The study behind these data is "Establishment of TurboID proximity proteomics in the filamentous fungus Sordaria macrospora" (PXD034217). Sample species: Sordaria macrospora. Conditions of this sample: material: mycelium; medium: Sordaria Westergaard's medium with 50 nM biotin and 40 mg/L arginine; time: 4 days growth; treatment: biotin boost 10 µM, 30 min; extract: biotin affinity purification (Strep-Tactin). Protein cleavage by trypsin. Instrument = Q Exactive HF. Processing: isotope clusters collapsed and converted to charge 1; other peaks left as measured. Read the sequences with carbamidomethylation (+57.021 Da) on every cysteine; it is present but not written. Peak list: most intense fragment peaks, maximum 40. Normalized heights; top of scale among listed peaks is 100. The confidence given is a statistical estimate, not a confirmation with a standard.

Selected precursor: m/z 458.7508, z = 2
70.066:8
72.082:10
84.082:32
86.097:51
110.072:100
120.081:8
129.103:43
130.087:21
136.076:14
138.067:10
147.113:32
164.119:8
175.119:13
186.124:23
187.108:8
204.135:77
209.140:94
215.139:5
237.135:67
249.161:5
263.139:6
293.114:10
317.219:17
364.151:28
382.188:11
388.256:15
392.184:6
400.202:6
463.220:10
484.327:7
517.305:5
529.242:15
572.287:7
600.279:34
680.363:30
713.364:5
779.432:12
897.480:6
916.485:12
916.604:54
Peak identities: {"147.113": "y1", "204.135": "y2", "317.219": "y3", "388.256": "y4", "680.363": "y6", "779.432": "y7", "237.135": "b2", "400.202": "b3", "529.242": "b4", "600.279": "b5", "713.364": "b6", "129.103": "y1-18", "130.087": "y1-17", "186.124": "y2-18", "187.108": "y2-17", "382.188": "b3-18", "209.140": "a2", "572.287": "a5", "916.485": "prec", "263.139": "int. VY", "293.114": "int. YE", "364.151": "int. YEA", "392.184": "int. VYE", "463.220": "int. VYEA", "72.082": "imm V", "84.082": "imm K-17", "86.097": "imm L/I", "110.072": "imm H", "136.076": "imm Y"}
Suggested sequence: HVYEAIGK
Probability: 0.99
Not ruled out: none found
Modified residues: none | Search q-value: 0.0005 | Species: Sordaria macrospora | Peptide ends: one end was not made by the enzyme | Order not shown by the fragments: none